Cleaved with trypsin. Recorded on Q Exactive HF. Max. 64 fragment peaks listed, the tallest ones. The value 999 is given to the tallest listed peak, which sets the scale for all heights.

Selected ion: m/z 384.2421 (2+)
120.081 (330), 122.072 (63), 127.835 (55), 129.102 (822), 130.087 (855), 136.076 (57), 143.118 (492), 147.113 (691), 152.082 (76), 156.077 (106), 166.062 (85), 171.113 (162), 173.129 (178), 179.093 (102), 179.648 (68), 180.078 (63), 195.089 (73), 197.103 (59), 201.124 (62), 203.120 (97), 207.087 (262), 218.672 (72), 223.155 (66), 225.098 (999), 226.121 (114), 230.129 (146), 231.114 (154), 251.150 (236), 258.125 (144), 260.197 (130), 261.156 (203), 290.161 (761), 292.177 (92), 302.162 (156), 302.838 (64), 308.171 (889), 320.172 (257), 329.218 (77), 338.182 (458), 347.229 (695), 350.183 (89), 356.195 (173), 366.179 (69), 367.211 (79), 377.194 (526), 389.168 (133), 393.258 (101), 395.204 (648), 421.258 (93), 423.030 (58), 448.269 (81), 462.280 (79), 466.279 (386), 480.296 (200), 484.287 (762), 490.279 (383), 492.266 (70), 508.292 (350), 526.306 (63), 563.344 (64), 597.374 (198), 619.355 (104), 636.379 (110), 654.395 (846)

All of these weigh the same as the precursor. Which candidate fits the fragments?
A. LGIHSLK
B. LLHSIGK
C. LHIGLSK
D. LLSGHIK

Best fit: A
Matches (b and y ions) = 9 for A, 2 for B, 5 for C and 4 for D.

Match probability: 99%
Explained peaks: 129.10 (y1-H2O), 130.09 (y1-NH3), 143.12 (a2), 147.11 (y1), 171.11 (b2), 260.20 (y2), 308.17 (GIH internal), 320.17 (IHS-H2O internal), 329.22 (y3-H2O), 338.18 (IHS internal), 347.23 (y3), 393.26 (a4), 395.20 (GIHS internal), 421.26 (b4), 466.28 (y4-H2O), 480.30 (a5), 484.29 (y4), 490.28 (b5-H2O), 508.29 (b5), 597.37 (y5), 636.38 (y6-H2O), 654.40 (y6)